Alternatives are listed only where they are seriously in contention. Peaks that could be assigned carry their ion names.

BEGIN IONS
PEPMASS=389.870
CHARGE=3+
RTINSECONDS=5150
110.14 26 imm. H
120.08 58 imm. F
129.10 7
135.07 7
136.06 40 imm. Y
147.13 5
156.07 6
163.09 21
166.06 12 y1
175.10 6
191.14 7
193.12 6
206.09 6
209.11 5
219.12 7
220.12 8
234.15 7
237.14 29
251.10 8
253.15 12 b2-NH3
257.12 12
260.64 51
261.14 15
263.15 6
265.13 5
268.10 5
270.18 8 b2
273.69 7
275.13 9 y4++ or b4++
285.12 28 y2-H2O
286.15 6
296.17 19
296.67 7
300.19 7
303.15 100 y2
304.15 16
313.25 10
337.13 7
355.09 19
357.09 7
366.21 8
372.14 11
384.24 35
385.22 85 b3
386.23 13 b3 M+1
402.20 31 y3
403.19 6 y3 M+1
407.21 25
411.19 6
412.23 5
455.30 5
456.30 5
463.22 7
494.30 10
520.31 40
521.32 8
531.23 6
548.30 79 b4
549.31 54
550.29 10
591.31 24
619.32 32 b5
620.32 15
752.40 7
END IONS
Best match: IRDYAFVHF, 90%; or LRDYAFVHF, 5%
Elemental formula: C57H78N14O13 | Calculated monoisotopic mass: 1166.5873 Da | Cleavages seen: 7 of 8 | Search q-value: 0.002 | Neutral mass: 1166.588 Da | Termini: one end was not made by the enzyme | Order taken from the database: I1-R2

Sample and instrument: Organism: Homo sapiens. The protease used was trypsin. Acquisition details: instrument Orbitrap Fusion Lumos, fragmentation HCD. The fragment scans are low resolution (about ±0.5 m/z).